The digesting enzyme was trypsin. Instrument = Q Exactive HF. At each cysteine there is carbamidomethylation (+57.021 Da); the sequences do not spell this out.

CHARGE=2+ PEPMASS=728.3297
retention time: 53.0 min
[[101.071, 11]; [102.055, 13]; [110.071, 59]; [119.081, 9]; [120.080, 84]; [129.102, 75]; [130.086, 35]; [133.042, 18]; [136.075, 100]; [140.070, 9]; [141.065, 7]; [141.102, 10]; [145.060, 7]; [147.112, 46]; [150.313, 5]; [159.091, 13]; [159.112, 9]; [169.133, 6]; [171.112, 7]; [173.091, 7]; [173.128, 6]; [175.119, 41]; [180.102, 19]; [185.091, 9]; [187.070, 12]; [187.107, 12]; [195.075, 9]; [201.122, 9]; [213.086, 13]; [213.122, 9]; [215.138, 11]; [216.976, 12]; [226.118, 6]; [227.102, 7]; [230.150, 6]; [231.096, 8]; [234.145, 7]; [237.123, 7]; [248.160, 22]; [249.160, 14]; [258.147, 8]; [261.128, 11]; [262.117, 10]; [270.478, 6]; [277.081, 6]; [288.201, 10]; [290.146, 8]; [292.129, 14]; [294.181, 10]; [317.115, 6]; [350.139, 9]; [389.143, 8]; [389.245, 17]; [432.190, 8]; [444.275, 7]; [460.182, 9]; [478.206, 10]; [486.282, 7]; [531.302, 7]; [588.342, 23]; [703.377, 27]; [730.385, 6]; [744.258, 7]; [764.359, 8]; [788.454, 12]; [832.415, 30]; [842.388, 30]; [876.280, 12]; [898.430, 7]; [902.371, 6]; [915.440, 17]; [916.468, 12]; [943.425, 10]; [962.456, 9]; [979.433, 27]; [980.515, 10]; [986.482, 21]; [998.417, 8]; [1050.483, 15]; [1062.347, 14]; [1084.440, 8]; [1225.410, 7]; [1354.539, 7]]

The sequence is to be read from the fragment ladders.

Precursor m/z 728.3297, charge 2+, neutral mass 1454.645 Da.

Start at 19.018 (water plus a proton) and follow the y series from the C-terminus:
y1 175.119: +156.101 = R
y2 288.201: +113.082 = L/I
y3 389.245: +101.044 = T
y5 588.342: +199.097 = a mass that would fit A + Q
y6 703.377: +115.035 = D
y7 832.415: +129.038 = E
y8 979.433: +147.018 = M(+15.99)
y9 1050.483: +71.050 = A
What remains between the final y ion and the whole peptide (MH+)? 405.17 = a gap of unknown composition

The b series is read from the N-terminus and starts from a proton (1.007):
b2 145.060: +144.053 = a mass that would fit G + S
b3 292.129: +147.069 = F

Joining the ladders at b 292.129 and y 1050.483: 114.05 = N

That gives (144.053 Da)FNAM[+15.9949]ED(199.097 Da)TLR; these steps do not settle the rest. Mass does not tell L from I, so L stands for either.

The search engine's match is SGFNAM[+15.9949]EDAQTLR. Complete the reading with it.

The gap of 144.053 is SG, calculated 144.053.
The gap of 199.097 is AQ, calculated 199.096.
Calculated mass 1454.646 Da; observed 1454.645 Da.

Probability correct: 99%
Peak identities:
* 175.119 = y1
* 288.201 = y2
* 389.245 = y3
* 588.342 = y5
* 703.377 = y6
* 832.415 = y7
* 979.433 = y8
* 1050.483 = y9
* 145.060 = b2
* 292.129 = b3
* 986.482 = y9-64
* 389.143 = b4-17
* 460.182 = b5-17
* 101.071 = immonium Q
* 102.055 = immonium E
* 120.080 = immonium F